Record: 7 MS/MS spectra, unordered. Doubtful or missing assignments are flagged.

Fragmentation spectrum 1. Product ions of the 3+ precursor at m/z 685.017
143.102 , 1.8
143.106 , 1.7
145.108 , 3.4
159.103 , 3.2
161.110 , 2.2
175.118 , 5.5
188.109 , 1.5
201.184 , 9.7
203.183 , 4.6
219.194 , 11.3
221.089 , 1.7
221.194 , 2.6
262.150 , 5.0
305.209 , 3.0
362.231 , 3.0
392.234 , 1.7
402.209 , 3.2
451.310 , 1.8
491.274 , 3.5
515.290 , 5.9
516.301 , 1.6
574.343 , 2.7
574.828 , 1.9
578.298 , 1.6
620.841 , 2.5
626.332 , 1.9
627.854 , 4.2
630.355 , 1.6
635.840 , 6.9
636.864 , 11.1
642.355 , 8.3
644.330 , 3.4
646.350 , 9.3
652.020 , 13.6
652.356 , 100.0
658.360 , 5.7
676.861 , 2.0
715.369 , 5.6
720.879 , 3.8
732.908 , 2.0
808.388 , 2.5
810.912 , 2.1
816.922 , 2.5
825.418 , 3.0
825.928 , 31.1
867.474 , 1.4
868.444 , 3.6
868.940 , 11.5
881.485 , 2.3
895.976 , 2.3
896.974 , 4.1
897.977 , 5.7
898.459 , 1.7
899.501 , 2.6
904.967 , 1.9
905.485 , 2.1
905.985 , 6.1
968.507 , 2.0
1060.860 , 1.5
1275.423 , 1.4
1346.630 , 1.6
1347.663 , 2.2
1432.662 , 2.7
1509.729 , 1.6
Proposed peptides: {"[+304.2054]-GESTEK[+304.2054]AELAS[+79.9663]SR": "good, 90%", "[+304.2054]-GESTEK[+304.2054]AELASS[+79.9663]R": "speculative, 10%"}
Share of listed intensity explained: 42% | Bonds covered: 8 of 12 | Stretches of unproven order: T4-E5, A7-E8, L9-S11
Labelled peaks (top candidate): 175.118 [y1] | 262.150 [y2] | 305.209 [intact tag] | 362.231 [b1] | 402.209 [y4-H3PO4] | 491.274 [b2] | 515.290 [y5-H3PO4] | 574.343 [y8-H3PO4++] | 578.298 [b3] | 620.841 [b6++] | 644.330 [y6-H3PO4] | 652.356 [p-H3PO4+++] | 715.369 [y7-H3PO4] | 720.879 [b8++] | 732.908 [y11-H3PO4++] | 808.388 [b5]

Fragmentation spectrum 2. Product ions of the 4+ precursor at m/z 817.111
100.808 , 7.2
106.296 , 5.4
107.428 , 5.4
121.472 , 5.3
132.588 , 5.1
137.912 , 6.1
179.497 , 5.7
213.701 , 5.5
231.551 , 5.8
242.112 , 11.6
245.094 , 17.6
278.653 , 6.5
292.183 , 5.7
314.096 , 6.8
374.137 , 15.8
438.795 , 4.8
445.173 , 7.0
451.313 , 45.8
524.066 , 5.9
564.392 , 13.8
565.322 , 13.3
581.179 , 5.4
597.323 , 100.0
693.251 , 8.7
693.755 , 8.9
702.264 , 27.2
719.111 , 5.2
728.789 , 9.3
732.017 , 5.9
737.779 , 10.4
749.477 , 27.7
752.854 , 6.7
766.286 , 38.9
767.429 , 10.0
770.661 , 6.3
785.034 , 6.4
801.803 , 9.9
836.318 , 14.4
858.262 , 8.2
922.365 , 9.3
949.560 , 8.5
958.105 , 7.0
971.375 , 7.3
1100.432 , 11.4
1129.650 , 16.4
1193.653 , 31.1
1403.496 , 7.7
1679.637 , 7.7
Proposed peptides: {"[+42.0106]-SDS[+79.9663]EDYHIESTDAGASATIPM[+15.9949]EAGQIK[+304.2054]": "tentative, 40%", "[+42.0106]-S[+79.9663]DSEDYHIESTDAGASATIPM[+15.9949]EAGQIK[+304.2054]": "speculative, 35%", "[+42.0106]-SDSEDYHIES[+79.9663]TDAGASATIPM[+15.9949]EAGQIK[+304.2054]": "speculative, 5%"}
Labelled peaks (top candidate): 245.094 [int(PM[+15.9949])] | 314.096 [b3-H3PO4] | 374.137 [int(PM[+15.9949]E)] | 445.173 [int(PM[+15.9949]EA)] | 451.313 [y1] | 564.392 [y2] | 565.322 [y8-CH4SO++] | 597.323 [y8++] | 702.264 [b12-H3PO4++] | 737.779 [b13-H3PO4++] | 749.477 [y4] | 766.286 [b14-H3PO4++] | 801.803 [b15-H3PO4++] | 949.560 [y6] | 971.375 [b8-H3PO4] | 1100.432 [b9-H3PO4] | 1129.650 [y8-CH4SO] | 1193.653 [y8] | 1403.496 [b12-H3PO4]

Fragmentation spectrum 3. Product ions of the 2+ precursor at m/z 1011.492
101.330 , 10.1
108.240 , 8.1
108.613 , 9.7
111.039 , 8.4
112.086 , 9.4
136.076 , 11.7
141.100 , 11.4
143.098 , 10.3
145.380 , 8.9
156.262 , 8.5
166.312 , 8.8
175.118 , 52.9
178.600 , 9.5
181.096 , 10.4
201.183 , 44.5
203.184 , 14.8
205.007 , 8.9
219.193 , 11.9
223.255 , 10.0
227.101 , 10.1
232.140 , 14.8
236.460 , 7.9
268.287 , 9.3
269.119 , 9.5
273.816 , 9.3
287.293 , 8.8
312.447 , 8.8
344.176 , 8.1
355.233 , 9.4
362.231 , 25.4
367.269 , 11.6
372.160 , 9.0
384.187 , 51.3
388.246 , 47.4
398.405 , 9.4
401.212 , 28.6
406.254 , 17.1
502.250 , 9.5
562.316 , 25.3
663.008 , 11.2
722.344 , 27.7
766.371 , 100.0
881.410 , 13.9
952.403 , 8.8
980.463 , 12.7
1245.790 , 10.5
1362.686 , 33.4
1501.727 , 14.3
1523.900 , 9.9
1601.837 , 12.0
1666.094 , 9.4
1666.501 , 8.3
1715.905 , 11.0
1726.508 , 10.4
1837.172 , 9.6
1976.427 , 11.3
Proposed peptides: {"[+304.2054]-TSS[+79.9663]PTAIVDYTTPER": "fair, 80%", "[+304.2054]-TS[+79.9663]SPTAIVDYTTPER": "speculative, 10%"}
Labelled peaks (top candidate): 112.086 [immonium R-NH3] | 136.076 [immonium Y] | 175.118 [y1] | 384.187 [y3-NH3] | 401.212 [y3] | 406.254 [b1] | 562.316 [b3-H3PO4] | 766.371 [y6] | 881.410 [y7] | 980.463 [y8] | 1362.686 [y12]

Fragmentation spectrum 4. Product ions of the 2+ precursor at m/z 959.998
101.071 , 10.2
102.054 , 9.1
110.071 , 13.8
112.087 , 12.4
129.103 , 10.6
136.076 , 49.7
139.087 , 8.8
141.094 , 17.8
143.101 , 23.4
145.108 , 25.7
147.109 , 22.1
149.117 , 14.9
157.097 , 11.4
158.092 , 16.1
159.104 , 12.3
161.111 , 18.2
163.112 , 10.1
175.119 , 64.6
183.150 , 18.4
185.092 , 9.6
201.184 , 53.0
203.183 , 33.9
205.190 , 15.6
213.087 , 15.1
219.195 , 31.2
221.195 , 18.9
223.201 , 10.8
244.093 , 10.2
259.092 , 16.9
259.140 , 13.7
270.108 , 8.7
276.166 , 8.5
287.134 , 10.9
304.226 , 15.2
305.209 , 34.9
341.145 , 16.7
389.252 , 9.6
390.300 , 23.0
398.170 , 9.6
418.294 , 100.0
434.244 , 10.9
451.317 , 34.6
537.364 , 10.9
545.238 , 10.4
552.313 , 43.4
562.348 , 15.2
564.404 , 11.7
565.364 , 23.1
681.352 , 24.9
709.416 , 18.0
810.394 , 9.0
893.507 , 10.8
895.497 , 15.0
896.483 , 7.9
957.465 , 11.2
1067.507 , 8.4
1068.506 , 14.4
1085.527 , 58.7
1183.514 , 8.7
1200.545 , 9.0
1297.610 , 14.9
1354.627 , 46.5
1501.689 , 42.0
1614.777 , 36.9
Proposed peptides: {"[+304.2054]-LFGPDQFEEYLTR": "firm, 99%"}
Share of listed intensity explained: 54% | Bonds covered: 12 of 12 | Stretches of unproven order: none
Labelled peaks: 101.071 [immonium Q] | 102.054 [immonium E] | 112.087 [immonium R-NH3] | 136.076 [immonium Y] | 158.092 [y1-NH3] | 175.119 [y1] | 185.092 [int(PD-CO)] | 213.087 [int(PD)] | 244.093 [int(DQ)] | 259.092 [int(EE)] | 259.140 [y2-NH3] | 270.108 [int(GPD)] | 276.166 [y2] | 341.145 [int(PDQ)] | 389.252 [y3] | 390.300 [a1] | 418.294 [b1] | 537.364 [a2] | 552.313 [y4] | 565.364 [b2] | 681.352 [y5] | 810.394 [y6] | 957.465 [y7] | 1067.507 [y8-H2O] | 1068.506 [y8-NH3] | 1085.527 [y8] | 1183.514 [y9-NH3] | 1200.545 [y9] | 1297.610 [y10] | 1354.627 [y11] | 1501.689 [y12]

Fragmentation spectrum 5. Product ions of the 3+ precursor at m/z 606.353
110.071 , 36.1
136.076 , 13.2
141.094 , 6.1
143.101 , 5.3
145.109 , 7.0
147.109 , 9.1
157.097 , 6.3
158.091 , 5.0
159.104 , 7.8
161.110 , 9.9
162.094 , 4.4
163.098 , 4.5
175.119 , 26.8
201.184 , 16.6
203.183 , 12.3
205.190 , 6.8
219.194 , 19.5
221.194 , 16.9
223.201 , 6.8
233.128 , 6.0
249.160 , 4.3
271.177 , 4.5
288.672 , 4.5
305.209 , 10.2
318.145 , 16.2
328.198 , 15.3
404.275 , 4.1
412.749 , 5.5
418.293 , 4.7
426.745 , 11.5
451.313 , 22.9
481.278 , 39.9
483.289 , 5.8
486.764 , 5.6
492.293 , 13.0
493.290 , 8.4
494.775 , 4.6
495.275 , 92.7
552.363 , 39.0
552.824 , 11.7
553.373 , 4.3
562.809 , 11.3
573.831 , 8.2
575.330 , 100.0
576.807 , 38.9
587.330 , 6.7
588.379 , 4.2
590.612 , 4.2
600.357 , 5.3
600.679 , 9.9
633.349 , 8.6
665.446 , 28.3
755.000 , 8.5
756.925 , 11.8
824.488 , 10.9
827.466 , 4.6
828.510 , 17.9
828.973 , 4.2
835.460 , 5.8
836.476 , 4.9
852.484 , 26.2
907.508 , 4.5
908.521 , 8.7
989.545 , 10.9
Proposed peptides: {"[+304.2054]-RDYLHYITK[+304.2054]": "firm, 99%"}
Share of listed intensity explained: 44% | Bonds covered: 6 of 8 | Stretches of unproven order: R1-D2, Y3-L4
Labelled peaks: 110.071 [immonium H] | 136.076 [immonium Y] | 288.672 [b2++] | 305.209 [intact tag] | 426.745 [b4++] | 451.313 [y1] | 483.289 [y5++] | 486.764 [b5-NH3++] | 495.275 [b5++] | 552.363 [y2] | 576.807 [b6++] | 600.679 [p-NH3+++] | 633.349 [b7++] | 665.446 [y3] | 824.488 [a4] | 828.510 [y4] | 835.460 [b4-NH3] | 852.484 [b4] | 989.545 [b5]

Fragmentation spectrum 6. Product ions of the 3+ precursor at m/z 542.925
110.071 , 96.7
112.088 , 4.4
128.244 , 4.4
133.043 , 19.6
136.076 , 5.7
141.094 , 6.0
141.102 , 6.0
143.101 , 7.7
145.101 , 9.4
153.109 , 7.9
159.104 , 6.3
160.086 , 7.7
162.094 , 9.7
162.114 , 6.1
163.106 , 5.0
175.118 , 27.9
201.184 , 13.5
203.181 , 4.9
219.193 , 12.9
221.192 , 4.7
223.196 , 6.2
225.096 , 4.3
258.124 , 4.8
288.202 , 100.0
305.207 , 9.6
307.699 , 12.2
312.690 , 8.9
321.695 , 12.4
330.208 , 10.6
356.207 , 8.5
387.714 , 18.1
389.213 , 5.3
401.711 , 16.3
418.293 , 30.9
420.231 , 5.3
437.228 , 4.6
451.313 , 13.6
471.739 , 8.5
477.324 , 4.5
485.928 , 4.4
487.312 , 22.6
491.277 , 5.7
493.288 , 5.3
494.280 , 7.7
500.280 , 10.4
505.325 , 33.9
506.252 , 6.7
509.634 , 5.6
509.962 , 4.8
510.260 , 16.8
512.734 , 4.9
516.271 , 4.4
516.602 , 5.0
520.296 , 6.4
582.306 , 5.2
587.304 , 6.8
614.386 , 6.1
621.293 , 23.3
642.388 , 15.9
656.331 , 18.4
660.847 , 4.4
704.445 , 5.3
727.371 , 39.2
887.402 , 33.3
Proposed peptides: {"[+304.2054]-LSHC[+57.0215]AS[+79.9663]SPDLR": "good, 90%", "[+304.2054]-LSHC[+57.0215]ASS[+79.9663]PDLR": "speculative, 10%"}
Share of listed intensity explained: 66% | Bonds covered: 9 of 10 | Stretches of unproven order: P8-D9
Labelled peaks (top candidate): 110.071 [immonium H] | 133.043 [immonium C(cam)] | 175.118 [y1] | 225.096 [int(SH)] | 288.202 [y2] | 312.690 [b3-H2O++] | 321.695 [b3++] | 401.711 [b4++] | 418.293 [b1] | 437.228 [b5++] | 471.739 [b6-H3PO4++] | 487.312 [b2-H2O] | 500.280 [y4] | 505.325 [b2] | 510.260 [p-H3PO4+++] | 512.734 [y9-H3PO4++] | 587.304 [y5] | 614.386 [a3] | 621.293 [b9-H3PO4++] | 642.388 [b3] | 656.331 [y6-H3PO4] | 727.371 [y7-H3PO4] | 887.402 [y8-H3PO4]

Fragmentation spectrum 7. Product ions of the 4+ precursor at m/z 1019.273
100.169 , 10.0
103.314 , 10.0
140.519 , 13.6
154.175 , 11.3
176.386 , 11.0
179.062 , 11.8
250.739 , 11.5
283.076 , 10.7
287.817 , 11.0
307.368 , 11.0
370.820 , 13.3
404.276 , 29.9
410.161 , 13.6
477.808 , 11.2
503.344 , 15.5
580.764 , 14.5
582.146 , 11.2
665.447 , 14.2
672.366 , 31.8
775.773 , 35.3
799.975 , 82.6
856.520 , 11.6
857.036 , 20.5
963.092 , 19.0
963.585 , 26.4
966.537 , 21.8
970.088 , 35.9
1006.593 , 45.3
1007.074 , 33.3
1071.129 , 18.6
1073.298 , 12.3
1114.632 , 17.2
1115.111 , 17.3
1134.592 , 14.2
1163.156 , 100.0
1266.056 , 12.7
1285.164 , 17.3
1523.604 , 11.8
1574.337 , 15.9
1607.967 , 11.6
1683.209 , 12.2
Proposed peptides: {"[+304.2054]-VVS[+79.9663]SGSLM[+15.9949]ETNDEPSESGGVIPVK[+304.2054]QGIPADTLR": "tentative, 40%", "[+304.2054]-VVSS[+79.9663]GSLM[+15.9949]ETNDEPSESGGVIPVK[+304.2054]QGIPADTLR": "speculative, 25%", "[+304.2054]-VVSSGS[+79.9663]LM[+15.9949]ETNDEPSESGGVIPVK[+304.2054]QGIPADTLR": "speculative, 20%"}
Labelled peaks (top candidate): 404.276 [b1] | 503.344 [b2] | 672.366 [y6] | 775.773 [y20+++] | 799.975 [y12++] | 856.520 [y13++] | 1006.593 [y17++] | 1114.632 [y19++] | 1163.156 [y20++]

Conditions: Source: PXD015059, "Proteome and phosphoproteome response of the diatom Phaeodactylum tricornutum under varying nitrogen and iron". The sample was taken from Phaeodactylum tricornutum. The digestion used trypsin. Measurements were performed with LTQ Orbitrap Velos as the instrument.